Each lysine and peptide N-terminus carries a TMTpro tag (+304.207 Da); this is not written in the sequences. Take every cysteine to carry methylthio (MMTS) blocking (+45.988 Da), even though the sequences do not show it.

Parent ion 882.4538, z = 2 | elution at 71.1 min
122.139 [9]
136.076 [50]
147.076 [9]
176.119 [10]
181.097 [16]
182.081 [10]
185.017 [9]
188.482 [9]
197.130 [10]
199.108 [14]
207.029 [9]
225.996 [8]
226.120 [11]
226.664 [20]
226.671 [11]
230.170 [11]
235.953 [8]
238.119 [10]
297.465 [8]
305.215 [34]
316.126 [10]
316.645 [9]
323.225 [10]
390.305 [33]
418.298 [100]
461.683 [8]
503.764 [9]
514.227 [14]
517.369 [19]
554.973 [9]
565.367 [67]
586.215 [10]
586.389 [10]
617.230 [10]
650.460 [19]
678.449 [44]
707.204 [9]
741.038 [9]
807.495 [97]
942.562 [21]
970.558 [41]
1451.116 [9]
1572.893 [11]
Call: LFIEYPTGSGNVY (confident, 99%)
Calculated mass: 1762.9102 Da; Precursor mass error: -9.7 ppm; Backbone bonds with an ion: 6 of 12; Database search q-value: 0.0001; Protein's organism: Homo sapiens; Precursor neutral mass: 1762.893 Da; Cleavage: one end was not made by the enzyme; Stretches of unproven order: P6-V12
Interpreted peaks: 136.076 [immonium Y]; 181.097 [internal-PT-H2O]; 182.081 [y1]; 199.108 [internal-PT]; 305.215 [cleaved tag]; 316.126 [internal-GSGN]; 390.305 [a1]; 418.298 [b1]; 514.227 [internal-PTGSGN]; 565.367 [b2]; 650.460 [a3]; 678.449 [b3]; 807.495 [b4]; 942.562 [a5]; 970.558 [b5]

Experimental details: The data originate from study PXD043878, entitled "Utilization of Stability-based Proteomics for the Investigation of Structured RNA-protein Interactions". Species: Homo sapiens. Experimental condition: strain: LNCaP; material: nuclear lysate. The protease used was trypsin. The fragmentation method was HCD, and the measurements were made on Orbitrap Exploris 480.